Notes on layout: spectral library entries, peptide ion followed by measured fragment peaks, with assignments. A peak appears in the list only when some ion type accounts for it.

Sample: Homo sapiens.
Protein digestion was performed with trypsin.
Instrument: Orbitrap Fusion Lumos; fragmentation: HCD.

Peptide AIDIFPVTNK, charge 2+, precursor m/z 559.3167
84.081	5	imm(K-NH3)
86.097	88	imm(L/I)
120.082	31	imm(F)
129.104	19	y1-H2O
130.088	5	y1-NH3
147.114	8	y1
157.135	100	a2
169.135	7	int. PV-CO
185.131	29	b2
197.130	6	int. PV
201.126	21	int. VT
229.122	10	int. ID
244.132	6	y2-NH3
261.161	10	y2
298.180	10	int. PVT
300.160	45	b3
362.209	34	y3
461.281	8	y4
541.311	9	y5-NH3
687.392	6	y6-H2O
688.383	5	y6-NH3
705.403	49	y6
818.491	9	y7
933.518	39	y8
Estimated confidence: 99%

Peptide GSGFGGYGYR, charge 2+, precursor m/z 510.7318
120.080	76	imm(F)
127.050	10	b2-H2O
136.075	34	imm(Y)
145.061	10	b2
175.119	22	y1
184.071	19	b3-H2O
321.155	10	y2-NH3
395.202	13	y3
558.270	10	y4
615.291	26	y5
672.312	100	y6
819.381	11	y7
876.399	17	y8
Estimated confidence: 99%